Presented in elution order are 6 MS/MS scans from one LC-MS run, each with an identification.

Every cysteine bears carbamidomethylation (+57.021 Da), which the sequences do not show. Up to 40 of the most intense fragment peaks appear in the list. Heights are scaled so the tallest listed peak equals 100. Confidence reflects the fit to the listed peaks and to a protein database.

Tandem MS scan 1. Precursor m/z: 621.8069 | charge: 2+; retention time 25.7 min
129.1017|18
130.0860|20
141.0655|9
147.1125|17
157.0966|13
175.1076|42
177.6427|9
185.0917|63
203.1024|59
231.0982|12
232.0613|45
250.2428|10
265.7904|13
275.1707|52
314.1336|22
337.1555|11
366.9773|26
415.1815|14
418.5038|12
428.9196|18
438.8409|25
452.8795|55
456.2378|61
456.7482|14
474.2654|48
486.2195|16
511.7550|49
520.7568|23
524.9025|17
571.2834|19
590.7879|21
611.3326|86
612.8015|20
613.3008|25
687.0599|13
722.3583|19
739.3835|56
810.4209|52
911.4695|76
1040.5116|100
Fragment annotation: [(129.10, "y1-H2O"), (130.09, "y1-NH3"), (147.11, "y1"), (175.11, "a2"), (185.09, "b2-H2O"), (203.10, "b2"), (231.10, "int TE"), (275.17, "y3"), (314.13, "b3-H2O"), (415.18, "b4-H2O"), (456.24, "y9++"), (474.27, "y5"), (486.22, "b5-H2O"), (511.76, "y10-H2O++"), (520.76, "y10++"), (571.28, "y11++"), (612.80, "precursor-H2O++"), (613.30, "precursor-H2O++ M+1"), (722.36, "y7-NH3"), (739.38, "y7"), (810.42, "y8"), (911.47, "y9"), (1040.51, "y10")]
Likeliest peptide: TTETAQHAQGAK
How sure: firm, 99%
Mass error: -0.6 ppm | Cleavages seen: 8 of 11 | Protein: Ferrochelatase, mitochondrial (FECH, P22830) | Position in protein: 46-57 | Protein's organism: Homo sapiens | Residues the ladder does not order: Q6-H7, A8-Q9, G10-A11

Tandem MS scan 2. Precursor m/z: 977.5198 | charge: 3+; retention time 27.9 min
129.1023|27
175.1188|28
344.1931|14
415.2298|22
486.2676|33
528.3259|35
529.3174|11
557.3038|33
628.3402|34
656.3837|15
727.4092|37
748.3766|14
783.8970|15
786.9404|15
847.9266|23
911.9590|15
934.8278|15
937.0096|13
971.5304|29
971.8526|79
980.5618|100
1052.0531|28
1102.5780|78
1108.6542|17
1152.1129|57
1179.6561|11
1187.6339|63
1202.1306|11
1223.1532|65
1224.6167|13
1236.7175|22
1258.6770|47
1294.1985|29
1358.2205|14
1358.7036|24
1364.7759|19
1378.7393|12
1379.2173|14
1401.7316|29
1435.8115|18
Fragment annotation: [(175.12, "y1"), (344.19, "b4"), (415.23, "b5"), (486.27, "b6"), (528.33, "y4"), (557.30, "b7"), (628.34, "b8"), (656.38, "y5"), (727.41, "b9"), (748.38, "b16++"), (783.90, "b17++"), (786.94, "y14++"), (847.93, "b18++"), (911.96, "b20++"), (934.83, "y28+++"), (937.01, "y17++"), (971.85, "precursor-NH3+++"), (980.56, "y8"), (1052.05, "y19++"), (1102.58, "y20++"), (1108.65, "y9"), (1152.11, "y21++"), (1187.63, "y22++"), (1202.13, "b25++"), (1223.15, "y23++"), (1236.72, "y11"), (1258.68, "y24++"), (1294.20, "y25++"), (1358.22, "y27++"), (1364.78, "y12"), (1401.73, "y28++"), (1435.81, "y13")]
Likeliest peptide: KSGAAAAAVTTETAQHAQGAKPQVQPQKR
How sure: firm, 99%
Mass error: -3.6 ppm | Cleavages seen: 19 of 28 | Protein: Ferrochelatase, mitochondrial (FECH, P22830) | Position in protein: 37-65 | Protein's organism: Homo sapiens | Residues the ladder does not order: G3-A4, T11-E12, T13-Q15, G19-A20, P22-V24, P26-K28

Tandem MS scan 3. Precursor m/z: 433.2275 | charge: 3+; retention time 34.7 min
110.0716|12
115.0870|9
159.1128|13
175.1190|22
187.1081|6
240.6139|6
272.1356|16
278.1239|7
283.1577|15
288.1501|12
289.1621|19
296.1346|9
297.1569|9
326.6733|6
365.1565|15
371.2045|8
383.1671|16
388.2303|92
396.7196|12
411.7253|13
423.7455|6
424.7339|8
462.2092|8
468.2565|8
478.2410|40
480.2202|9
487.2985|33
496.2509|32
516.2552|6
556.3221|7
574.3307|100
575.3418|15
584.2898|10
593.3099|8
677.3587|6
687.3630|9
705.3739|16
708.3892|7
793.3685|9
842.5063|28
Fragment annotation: [(110.07, "Imm-H"), (159.11, "int SV-CO"), (175.12, "y1"), (187.11, "int SV"), (272.14, "y2-NH3"), (278.12, "b3-H2O"), (288.15, "b6-H2O++"), (289.16, "y2"), (296.13, "b3"), (297.16, "b6++"), (365.16, "b4-H2O"), (371.20, "y3-NH3"), (383.17, "b4"), (388.23, "y3"), (468.26, "a5"), (478.24, "b5-H2O"), (487.30, "y4"), (496.25, "b5"), (556.32, "y5-H2O"), (574.33, "y5"), (593.31, "b6"), (687.36, "y6-H2O"), (705.37, "y6"), (793.37, "b8-H2O")]
Likeliest peptide: SAHSLPMSVVNR
How sure: firm, 99%
Mass error: -0.1 ppm | Cleavages seen: 9 of 11 | Protein: Ferrochelatase, mitochondrial (FECH, P22830) | Position in protein: 261-272 | Protein's organism: Homo sapiens | Residues the ladder does not order: S1-H3

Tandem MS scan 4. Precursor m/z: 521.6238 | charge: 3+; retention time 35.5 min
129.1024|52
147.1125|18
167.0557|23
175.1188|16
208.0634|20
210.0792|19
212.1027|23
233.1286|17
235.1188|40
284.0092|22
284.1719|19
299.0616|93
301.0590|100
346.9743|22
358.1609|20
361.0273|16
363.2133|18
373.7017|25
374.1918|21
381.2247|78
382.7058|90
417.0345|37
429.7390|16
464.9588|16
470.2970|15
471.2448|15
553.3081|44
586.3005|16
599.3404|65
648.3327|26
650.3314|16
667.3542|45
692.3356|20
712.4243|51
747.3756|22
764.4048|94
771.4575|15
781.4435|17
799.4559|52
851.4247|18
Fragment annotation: [(129.10, "y1-H2O"), (147.11, "y1"), (212.10, "int PN"), (235.12, "int PH"), (284.17, "y2"), (358.16, "int LDE"), (363.21, "y3-H2O"), (373.70, "y7-H2O++"), (374.19, "y7-NH3++"), (381.22, "y3"), (382.71, "y7++"), (470.30, "b4"), (471.24, "int LLDE"), (553.31, "y5"), (599.34, "b5"), (650.33, "y6-NH3"), (667.35, "y6"), (712.42, "b6"), (747.38, "y7-NH3"), (764.40, "y7"), (771.46, "a7"), (781.44, "b7-H2O"), (799.46, "b7")]
Likeliest peptide: KLLDELSPNTAPHK
How sure: firm, 99%
Mass error: +2.0 ppm | Cleavages seen: 9 of 13 | Protein: Ferrochelatase, mitochondrial (FECH, P22830) | Position in protein: 145-158 | Protein's organism: Homo sapiens | Residues the ladder does not order: K1-D4, T10-A11

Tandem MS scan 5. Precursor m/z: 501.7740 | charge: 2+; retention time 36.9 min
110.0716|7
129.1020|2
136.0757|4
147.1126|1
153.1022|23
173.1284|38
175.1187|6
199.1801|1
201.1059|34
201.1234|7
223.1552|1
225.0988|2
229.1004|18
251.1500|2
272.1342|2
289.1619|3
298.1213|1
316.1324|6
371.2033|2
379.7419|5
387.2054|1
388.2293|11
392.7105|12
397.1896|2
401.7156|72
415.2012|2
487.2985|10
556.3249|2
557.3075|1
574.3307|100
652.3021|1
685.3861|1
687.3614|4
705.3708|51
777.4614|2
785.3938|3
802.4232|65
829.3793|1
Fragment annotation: [(173.13, "a2"), (175.12, "y1"), (201.11, "int PM-CO"), (201.12, "b2"), (229.10, "int PM"), (272.13, "y2-NH3"), (289.16, "y2"), (298.12, "int PMS-H2O"), (316.13, "int PMS"), (371.20, "y3-NH3"), (388.23, "y3"), (392.71, "y7-H2O++"), (401.72, "y7++"), (415.20, "int PMSV"), (487.30, "y4"), (556.32, "y5-H2O"), (557.31, "y5-NH3"), (574.33, "y5"), (687.36, "y6-H2O"), (705.37, "y6"), (785.39, "y7-NH3"), (802.42, "y7")]
Likeliest peptide: SLPMSVVNR
How sure: firm, 99%
Mass error: +0.6 ppm | Cleavages seen: 7 of 8 | Protein: Ferrochelatase, mitochondrial (FECH, P22830) | Position in protein: 264-272 | Protein's organism: Homo sapiens | Residues the ladder does not order: S1-L2

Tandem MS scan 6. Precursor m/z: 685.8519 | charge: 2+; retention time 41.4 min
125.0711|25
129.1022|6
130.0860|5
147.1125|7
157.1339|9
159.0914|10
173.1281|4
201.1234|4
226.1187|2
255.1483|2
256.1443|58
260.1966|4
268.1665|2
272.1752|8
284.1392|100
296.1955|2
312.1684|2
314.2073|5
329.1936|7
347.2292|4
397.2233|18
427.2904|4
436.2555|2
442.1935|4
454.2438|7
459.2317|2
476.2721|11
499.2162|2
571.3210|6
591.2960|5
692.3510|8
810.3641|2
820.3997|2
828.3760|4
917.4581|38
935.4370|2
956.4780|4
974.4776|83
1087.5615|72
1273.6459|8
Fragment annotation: [(129.10, "y1-H2O"), (130.09, "y1-NH3"), (147.11, "y1"), (159.09, "Imm-W"), (173.13, "int SI-CO"), (201.12, "int SI"), (226.12, "int PQ"), (256.14, "a2"), (260.20, "y2"), (268.17, "int LGP"), (284.14, "b2"), (347.23, "y3"), (397.22, "b3"), (442.19, "int PQTD"), (454.24, "b4"), (459.23, "y8++"), (476.27, "y4"), (591.30, "y5"), (692.35, "y6"), (820.40, "y7"), (917.46, "y8"), (974.48, "y9"), (1087.56, "y10"), (1273.65, "y11")]
Likeliest peptide: PWLGPQTDESIK
How sure: firm, 99%
Mass error: +1.1 ppm | Cleavages seen: 11 of 11 | Protein: Ferrochelatase, mitochondrial (FECH, P22830) | Position in protein: 309-320 | Protein's organism: Homo sapiens | Residues the ladder does not order: none

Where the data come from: This one is from Homo sapiens. Fragmentation was done with HCD.